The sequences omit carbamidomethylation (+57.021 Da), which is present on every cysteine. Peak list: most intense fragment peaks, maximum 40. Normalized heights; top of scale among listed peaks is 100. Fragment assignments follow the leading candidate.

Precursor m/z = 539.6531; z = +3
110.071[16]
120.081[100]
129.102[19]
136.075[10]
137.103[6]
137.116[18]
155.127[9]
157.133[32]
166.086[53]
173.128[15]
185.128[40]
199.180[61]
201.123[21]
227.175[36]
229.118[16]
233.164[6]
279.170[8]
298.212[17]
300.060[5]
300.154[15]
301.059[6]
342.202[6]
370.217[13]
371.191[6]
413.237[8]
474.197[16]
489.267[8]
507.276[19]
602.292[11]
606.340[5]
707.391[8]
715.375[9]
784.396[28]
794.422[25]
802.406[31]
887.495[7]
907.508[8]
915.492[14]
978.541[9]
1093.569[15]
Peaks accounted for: 155.127: y1 +K(+8), 370.217: y3 +SQ, 507.276: y4 +H, 606.340: y5 +V, 707.391: y6 +T, 794.422: y7 +S, 907.508: y8 +L, 978.541: y9 +A, 1093.569: y10 +D, 227.175: b2 +IL, 298.212: b3 +A, 137.116: y1-H2O, 489.267: y4-H2O, 199.180: a2, 300.154: internal LDA, 342.202: internal LLD, 413.237: internal ALLD, 110.071: immonium H
Proposed peptides:
1. ILALLDALSTVHSQK(+8): confident, 99%
Formula: C66[13C]6H125N17[15N]2O22
Precursor error: -0.9 ppm
Backbone bonds with an ion: 11 of 14
Taxon: Homo sapiens
Neutral mass: 1615.937 Da
Order taken from the database: S13-Q14

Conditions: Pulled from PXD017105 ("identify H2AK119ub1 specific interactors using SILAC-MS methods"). Origin (species): Homo sapiens. The sample: strain: HEK293T; material: nuclear extract pull-down; extract: mononucleosome pull-down, in-gel digest; bait: H2AK119ub1 mononucleosome and unmodified H2A mononucleosome mixed. Enzyme used for proteolysis: trypsin. Run on Q Exactive, fragmented with HCD.